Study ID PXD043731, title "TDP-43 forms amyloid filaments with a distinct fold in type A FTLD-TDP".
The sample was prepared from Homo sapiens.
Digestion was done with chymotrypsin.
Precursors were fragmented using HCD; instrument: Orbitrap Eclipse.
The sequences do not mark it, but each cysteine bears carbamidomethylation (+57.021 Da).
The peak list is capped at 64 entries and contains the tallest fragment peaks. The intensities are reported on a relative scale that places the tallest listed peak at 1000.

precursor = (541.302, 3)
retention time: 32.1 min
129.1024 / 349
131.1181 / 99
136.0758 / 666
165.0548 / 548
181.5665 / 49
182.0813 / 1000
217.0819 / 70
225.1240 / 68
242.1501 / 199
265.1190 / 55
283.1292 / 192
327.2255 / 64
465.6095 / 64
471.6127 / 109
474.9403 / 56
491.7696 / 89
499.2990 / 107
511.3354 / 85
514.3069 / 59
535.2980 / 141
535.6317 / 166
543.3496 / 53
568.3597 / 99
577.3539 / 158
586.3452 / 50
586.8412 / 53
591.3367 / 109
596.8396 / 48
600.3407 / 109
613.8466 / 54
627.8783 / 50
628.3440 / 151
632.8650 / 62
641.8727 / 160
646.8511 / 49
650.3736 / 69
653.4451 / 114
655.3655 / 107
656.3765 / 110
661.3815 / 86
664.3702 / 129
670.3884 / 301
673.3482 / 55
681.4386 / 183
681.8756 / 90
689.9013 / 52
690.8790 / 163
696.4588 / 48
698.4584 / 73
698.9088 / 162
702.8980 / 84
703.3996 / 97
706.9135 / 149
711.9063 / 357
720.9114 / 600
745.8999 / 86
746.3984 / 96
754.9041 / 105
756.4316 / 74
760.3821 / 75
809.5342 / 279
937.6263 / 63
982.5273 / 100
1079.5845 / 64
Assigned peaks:
182.0813  y1 +Y
283.1292  y2 +T
690.8790  y12++
754.9041  y13++ +Q
242.1501  b2 +LQ
511.3354  b4 +IR
568.3597  b5 +G
681.4386  b6 +I
809.5342  b7 +K
937.6263  b8 +K
577.3539  b10++ +TD
641.8727  b11++ +E
670.3884  b12++ +G
720.9114  b13++ +T
265.1190  y2-H2O
681.8756  y12-H2O++
745.8999  y13-H2O++
746.3984  y13-NH3++
225.1240  b2-NH3
632.8650  b11-H2O++
661.3815  b12-H2O++
711.9063  b13-H2O++
653.4451  a6
535.2980  p-H2O+++
535.6317  p-NH3+++
217.0819  int. TD
136.0758  Imm-Y
Leading candidate: LQIRGIKKTDEGTY
Reliability: 99%
Mods: none | Elemental formula: C71H120N20O23 | Calculated monoisotopic mass: 1620.8835 Da | Intensity explained: 60% | Cleavages seen: 11 of 13 | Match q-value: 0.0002 | From protein: Neural cell adhesion molecule 1 (NCAM1, P13591) | Protein's organism: Homo sapiens | Observed mass: 1620.884 Da | Residues the ladder does not order: I3-R4, T9-D10